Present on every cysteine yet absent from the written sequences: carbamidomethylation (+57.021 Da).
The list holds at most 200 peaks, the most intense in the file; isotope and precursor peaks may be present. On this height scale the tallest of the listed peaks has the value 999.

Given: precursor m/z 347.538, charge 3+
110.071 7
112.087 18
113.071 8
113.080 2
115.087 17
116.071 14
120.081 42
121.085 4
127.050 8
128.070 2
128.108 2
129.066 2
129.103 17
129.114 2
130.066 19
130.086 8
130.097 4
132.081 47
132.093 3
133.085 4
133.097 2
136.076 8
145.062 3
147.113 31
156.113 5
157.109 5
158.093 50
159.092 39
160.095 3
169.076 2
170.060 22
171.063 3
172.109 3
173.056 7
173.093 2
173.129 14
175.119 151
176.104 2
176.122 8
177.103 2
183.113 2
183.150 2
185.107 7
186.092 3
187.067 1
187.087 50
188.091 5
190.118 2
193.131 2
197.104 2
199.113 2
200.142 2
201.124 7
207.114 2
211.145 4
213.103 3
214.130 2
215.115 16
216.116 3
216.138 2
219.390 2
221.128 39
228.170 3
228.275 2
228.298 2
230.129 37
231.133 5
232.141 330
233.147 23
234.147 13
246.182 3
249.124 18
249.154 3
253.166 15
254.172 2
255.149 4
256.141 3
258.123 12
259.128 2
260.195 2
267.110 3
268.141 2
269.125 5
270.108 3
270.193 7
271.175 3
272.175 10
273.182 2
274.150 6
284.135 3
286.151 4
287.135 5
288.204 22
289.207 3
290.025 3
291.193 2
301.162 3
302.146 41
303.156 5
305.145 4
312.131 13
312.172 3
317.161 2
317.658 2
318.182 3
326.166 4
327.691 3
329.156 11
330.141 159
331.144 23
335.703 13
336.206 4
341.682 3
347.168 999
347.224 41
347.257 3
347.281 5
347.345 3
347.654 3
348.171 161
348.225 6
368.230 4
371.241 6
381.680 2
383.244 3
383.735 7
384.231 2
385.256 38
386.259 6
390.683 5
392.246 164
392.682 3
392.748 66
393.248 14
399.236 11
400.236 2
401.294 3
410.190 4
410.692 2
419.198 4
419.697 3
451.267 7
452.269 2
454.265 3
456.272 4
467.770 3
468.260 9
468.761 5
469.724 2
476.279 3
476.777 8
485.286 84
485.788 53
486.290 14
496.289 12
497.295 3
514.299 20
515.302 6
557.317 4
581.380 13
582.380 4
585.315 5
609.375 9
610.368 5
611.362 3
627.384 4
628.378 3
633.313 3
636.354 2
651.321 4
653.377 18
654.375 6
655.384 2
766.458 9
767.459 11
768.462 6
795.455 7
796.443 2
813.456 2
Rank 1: AWLREPLR
Confidence in the match: very high
PTMs: none; Molecular formula: C48H77N15O11; Share of listed intensity explained: 27%; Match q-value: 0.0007; Order taken from the database: none
Matched peaks: 112.087: imm. R-NH3; 129.114: imm. R; 157.109: y1-H2O; 158.093: y1-NH3; 159.092: imm. W; 160.095: imm. W isotope; 175.119: y1; 176.122: y1 isotope; 193.131: y3²⁺; 230.129: a2; 231.133: a2 isotope; 258.123: b2; 259.128: b2 isotope; 270.193: y2-H2O; 271.175: y2-NH3; 288.204: y2; 289.207: y2 isotope; 335.703: y5²⁺; 336.206: y5²⁺ isotope; 368.230: y3-NH3; 383.244: y6-H2O²⁺; 383.735: y6-NH3²⁺; 385.256: y3; 386.259: y3 isotope; 392.246: y6²⁺; 392.748: y6²⁺ isotope; 393.248: y6²⁺ 2nd isotope; 399.236: int LRE; 400.236: int LRE isotope; 456.272: int WLR; 476.279: y7-H2O²⁺; 476.777: y7-NH3²⁺; 485.286: y7²⁺; 485.788: y7²⁺ isotope; 486.290: y7²⁺ 2nd isotope; 496.289: y4-H2O; 497.295: y4-H2O isotope; 514.299: y4; 515.302: y4 isotope; 585.315: int WLRE; 653.377: y5-NH3; 654.375: y5-NH3 isotope; 655.384: y5-NH3 2nd isotope; 766.458: y6-NH3

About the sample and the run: The material is from Bombyx mori. The sample: material: whole animal; time: egg, freshly laid (white); stage: egg. The enzyme used for digestion was trypsin. Instrument: Orbitrap Exploris 480, HCD.